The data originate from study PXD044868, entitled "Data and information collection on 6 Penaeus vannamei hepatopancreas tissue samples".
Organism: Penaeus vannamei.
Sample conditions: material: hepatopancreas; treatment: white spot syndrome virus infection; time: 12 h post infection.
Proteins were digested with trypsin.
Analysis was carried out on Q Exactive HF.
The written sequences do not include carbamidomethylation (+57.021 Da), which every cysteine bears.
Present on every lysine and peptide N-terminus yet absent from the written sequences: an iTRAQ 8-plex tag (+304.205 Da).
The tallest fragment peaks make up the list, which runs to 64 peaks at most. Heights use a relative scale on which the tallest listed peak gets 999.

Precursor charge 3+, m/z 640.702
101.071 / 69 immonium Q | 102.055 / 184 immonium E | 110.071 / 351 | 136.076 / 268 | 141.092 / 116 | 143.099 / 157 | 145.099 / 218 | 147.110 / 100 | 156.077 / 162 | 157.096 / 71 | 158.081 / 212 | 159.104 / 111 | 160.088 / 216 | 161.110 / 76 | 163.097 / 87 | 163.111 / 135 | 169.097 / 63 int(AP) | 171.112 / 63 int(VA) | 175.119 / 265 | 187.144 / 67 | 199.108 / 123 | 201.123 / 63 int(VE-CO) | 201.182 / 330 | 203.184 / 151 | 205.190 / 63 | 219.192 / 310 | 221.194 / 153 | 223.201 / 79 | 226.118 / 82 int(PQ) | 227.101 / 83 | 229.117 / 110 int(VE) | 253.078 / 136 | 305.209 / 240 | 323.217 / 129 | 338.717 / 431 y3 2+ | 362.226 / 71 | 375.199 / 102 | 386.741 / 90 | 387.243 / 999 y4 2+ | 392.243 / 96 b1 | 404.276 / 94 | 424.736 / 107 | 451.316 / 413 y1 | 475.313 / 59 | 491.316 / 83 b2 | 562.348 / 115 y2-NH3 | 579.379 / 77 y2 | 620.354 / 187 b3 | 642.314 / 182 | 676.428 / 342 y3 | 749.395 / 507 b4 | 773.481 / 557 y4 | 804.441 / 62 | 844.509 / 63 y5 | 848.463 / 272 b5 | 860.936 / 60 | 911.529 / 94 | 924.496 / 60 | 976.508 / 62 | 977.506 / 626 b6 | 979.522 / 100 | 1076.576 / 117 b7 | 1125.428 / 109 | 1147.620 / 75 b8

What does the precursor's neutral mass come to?
It is 1919.084 Da, since (m/z − 1.00728) × 3 gives that value.

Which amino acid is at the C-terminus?
It is lysine (K).

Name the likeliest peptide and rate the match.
{"SVEEVEVAPPQK": "99%"}

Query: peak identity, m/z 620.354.
At m/z 620.354 the ion is b3, which denotes the first 3 residues (SVE), charge 1+.

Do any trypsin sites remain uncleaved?
There are none.

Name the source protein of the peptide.
S-(hydroxymethyl)glutathione dehydrogenase (C7M84_023833, A0A423U2V1), residues 91 to 102.

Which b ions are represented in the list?
b1, b2, b3, b4, b5, b6, b7 and b8.